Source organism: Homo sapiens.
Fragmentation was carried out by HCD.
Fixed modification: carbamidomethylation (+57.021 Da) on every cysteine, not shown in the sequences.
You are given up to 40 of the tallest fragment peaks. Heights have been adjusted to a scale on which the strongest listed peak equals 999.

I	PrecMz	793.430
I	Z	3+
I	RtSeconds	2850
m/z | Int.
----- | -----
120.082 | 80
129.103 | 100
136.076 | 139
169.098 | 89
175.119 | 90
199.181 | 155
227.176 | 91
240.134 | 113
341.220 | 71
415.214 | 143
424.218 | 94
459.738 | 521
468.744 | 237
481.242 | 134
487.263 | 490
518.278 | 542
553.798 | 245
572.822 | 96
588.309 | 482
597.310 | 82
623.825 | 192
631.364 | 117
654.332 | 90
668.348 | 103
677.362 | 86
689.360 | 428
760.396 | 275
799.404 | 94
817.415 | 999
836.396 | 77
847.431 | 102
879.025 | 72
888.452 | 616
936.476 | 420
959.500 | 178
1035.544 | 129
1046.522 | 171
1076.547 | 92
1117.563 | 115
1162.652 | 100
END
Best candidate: LIPPTANPVTSAVASAAGATTPSQR
Match probability: 99%
Close rivals: none found
Chemical formula: C102H172N30O35 | Explained intensity: 53% | Bonds covered: 12 of 24 | Source protein: Ataxin-1 (ATXN1, P54253) | Residues: 147-171 | Species: Homo sapiens | Measured neutral mass: 2377.268 Da | Residues the ladder does not order: P3-A12, P22-Q24
Interpreted peaks: 817.42: y8; 888.45: y9; 487.26: y4; 588.31: y5; 689.36: y6; 760.40: y7; 959.50: y10; 1046.52: y11; 199.18: a2; 481.24: internal PPTAN; 1117.56: y12; 1162.65: b12; 799.40: y8-18; 1076.55: y23^2; 227.18: b2; 175.12: y1